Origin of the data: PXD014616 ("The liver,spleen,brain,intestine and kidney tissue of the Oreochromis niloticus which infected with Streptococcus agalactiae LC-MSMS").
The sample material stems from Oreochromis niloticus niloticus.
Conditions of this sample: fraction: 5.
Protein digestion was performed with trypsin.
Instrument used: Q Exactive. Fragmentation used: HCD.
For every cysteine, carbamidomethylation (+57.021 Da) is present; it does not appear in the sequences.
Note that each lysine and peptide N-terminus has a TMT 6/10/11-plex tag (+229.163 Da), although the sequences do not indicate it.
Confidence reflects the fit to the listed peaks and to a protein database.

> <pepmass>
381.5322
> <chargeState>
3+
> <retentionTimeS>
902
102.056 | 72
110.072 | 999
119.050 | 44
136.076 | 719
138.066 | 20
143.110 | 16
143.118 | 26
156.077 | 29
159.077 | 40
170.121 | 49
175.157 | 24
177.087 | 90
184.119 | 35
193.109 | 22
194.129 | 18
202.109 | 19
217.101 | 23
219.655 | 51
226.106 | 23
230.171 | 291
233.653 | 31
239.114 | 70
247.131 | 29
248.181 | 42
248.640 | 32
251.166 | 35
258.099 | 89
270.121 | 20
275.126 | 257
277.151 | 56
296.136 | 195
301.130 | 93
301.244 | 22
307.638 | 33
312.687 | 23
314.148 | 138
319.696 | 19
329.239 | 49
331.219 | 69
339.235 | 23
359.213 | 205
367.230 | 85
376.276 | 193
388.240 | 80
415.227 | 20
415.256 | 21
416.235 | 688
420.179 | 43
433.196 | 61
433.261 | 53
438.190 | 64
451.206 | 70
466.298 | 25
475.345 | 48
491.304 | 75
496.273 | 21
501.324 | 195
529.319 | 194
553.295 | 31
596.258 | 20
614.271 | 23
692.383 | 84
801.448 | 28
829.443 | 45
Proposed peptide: EGIYHHTG
ID confidence: very strong
Lower-ranked matches: none found
Modified residues: only the fixed ones
Mass error: +2.5 ppm
Explained intensity: 78%
Bonds covered: 6 of 7
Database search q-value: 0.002
Taxon: Oreochromis niloticus
Precursor neutral mass: 1141.575 Da
Order not fixed by the main ion series: T7-G8
Marked peaks: 177.087: y2, 314.148: y3, 451.206: y4, 226.106: y4++, 614.271: y5, 307.638: y5++, 359.213: b1, 416.235: b2, 529.319: b3, 692.383: b4, 829.443: b5, 415.227: b5++, 159.077: y2-H2O, 296.136: y3-H2O, 433.196: y4-H2O, 217.101: y4-H2O++, 596.258: y5-H2O, 331.219: a1, 388.240: a2, 501.324: a3, 801.448: a5, 239.114: internal HT, 247.131: internal HH-CO, 275.126: internal HH, 301.130: internal YH, 438.190: internal YHH, 102.056: imm(E), 110.072: imm(H), 136.076: imm(Y), 230.171: cleaved tag